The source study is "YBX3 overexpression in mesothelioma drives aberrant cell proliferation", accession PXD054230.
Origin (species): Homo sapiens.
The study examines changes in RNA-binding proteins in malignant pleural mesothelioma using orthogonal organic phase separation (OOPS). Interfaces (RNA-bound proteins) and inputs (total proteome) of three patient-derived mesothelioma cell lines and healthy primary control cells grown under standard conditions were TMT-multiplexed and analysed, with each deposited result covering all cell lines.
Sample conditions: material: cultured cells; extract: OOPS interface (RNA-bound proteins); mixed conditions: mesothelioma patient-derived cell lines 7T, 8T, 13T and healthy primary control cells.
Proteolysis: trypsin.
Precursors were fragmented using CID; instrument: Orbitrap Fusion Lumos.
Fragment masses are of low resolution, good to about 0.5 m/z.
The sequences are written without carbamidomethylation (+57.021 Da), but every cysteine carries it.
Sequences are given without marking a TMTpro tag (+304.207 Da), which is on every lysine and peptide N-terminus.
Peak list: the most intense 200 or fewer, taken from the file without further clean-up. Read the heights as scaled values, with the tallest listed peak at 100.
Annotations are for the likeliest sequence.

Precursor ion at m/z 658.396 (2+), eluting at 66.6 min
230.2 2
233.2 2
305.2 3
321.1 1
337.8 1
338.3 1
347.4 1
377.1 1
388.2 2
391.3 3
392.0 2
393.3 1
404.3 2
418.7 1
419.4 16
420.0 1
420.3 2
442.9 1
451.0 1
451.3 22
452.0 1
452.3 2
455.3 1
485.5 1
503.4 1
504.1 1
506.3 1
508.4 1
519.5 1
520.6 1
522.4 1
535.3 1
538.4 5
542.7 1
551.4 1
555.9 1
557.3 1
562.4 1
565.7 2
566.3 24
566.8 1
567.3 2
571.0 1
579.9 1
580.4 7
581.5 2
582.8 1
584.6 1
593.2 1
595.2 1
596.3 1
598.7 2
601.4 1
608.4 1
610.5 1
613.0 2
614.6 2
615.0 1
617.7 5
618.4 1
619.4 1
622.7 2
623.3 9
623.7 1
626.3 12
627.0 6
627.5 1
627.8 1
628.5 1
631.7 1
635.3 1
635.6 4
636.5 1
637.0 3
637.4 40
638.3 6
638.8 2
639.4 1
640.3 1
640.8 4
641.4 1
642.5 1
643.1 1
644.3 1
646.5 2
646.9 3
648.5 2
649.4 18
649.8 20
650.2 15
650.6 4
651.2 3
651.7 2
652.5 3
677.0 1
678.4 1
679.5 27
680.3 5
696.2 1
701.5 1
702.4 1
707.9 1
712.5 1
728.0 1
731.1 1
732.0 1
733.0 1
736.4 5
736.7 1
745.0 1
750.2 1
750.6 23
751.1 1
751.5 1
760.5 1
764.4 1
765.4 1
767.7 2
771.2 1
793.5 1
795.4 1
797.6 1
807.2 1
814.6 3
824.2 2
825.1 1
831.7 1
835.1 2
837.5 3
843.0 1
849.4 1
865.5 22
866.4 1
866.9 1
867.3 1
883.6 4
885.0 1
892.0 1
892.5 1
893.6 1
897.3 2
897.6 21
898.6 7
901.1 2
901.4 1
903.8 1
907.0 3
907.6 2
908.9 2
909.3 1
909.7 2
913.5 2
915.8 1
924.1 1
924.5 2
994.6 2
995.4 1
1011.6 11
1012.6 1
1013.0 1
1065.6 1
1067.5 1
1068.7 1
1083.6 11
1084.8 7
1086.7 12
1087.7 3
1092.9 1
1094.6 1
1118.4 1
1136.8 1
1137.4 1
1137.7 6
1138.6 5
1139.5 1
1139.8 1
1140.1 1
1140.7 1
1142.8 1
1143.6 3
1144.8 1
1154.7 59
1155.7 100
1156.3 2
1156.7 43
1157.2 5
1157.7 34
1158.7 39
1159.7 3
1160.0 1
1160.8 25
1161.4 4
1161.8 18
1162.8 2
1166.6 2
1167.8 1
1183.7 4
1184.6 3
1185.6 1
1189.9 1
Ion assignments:
y1: 451.3
y2: 566.3
y3: 679.5
b3: 580.4
b4: 637.4
b5: 750.6
b6: 865.5
a6: 837.5
precursor-H2O++: 649.4
b3 13C: 581.5
b4 13C: 638.3
y3 13C: 680.3
b6 13C: 866.4
Interpretation: GFAGLDK
Match confidence: 0.85
Modifications: only the fixed ones
Theoretical neutral mass: 1314.7793 Da
Explained intensity: 22%
Backbone bonds with an ion: 4 of 6
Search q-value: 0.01
Protein: Transport and Golgi organization protein 6 homolog (TANGO6, Q9C0B7)
Position in protein: 522-528
Protein's organism: Homo sapiens
Measured neutral mass: 1314.777 Da
Order taken from the database: G1-A3